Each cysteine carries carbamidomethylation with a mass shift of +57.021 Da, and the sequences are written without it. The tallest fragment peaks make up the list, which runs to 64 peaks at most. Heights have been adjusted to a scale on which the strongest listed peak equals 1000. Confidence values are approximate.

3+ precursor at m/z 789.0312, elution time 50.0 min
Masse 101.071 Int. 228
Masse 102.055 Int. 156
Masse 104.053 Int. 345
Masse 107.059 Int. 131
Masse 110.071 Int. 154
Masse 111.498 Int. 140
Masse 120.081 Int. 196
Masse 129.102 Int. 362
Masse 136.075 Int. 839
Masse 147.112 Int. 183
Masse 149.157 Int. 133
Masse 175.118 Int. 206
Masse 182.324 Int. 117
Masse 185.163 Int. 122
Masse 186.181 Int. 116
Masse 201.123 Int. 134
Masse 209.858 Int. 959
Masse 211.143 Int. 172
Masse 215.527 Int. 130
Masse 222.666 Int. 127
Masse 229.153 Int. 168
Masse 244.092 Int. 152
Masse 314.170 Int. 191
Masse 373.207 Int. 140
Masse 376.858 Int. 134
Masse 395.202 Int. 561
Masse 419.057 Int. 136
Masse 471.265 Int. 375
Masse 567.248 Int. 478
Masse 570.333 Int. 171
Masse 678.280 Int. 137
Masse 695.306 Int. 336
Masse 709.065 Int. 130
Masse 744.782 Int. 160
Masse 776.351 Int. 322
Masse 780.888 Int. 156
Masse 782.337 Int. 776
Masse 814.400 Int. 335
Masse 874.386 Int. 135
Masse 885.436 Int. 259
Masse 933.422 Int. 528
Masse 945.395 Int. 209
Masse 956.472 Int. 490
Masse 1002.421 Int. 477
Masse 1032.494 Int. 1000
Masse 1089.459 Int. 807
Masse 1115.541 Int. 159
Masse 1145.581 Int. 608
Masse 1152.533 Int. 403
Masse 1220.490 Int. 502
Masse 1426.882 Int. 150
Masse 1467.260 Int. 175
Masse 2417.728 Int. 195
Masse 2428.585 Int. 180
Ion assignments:
b9	1032.49
Imm-Y	136.08
y10	1089.46
y7	782.34
b10	1145.58
y3	395.20
b8	933.42
y11	1220.49
y5	567.25
y9	1002.42
Imm-M	104.05
y6	695.31
Imm-Q	101.07
y8	945.40
y1	175.12
Imm-F	120.08
Imm-E	102.06
int(QD)	244.09
y6-NH3	678.28
Putative peptide: KFLQDGDEVIMSGYSQGDGYR [very strong]
Formula: C102H153N27O36S | Theoretical neutral mass: 2364.0692 Da | Precursor mass error: +1.1 ppm | Backbone bonds with an ion: 11 of 20 | Protein: Fumarylacetoacetase (LOC116295459, A0A6P8HUT2) | Location: 382-402 | Observed mass: 2364.072 Da | Order taken from the database: K1-E8, G17-D18, G19-Y20

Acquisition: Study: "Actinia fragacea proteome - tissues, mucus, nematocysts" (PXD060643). Taxonomy: Actinia fragacea. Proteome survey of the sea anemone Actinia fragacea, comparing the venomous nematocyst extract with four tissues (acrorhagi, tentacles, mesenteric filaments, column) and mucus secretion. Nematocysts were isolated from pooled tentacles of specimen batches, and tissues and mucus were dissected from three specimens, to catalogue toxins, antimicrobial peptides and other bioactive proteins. Recorded for this sample: extract: SDT buffer protein extract, trypsin digest. Digested with trypsin. Measurements were performed with Q Exactive HF as the instrument.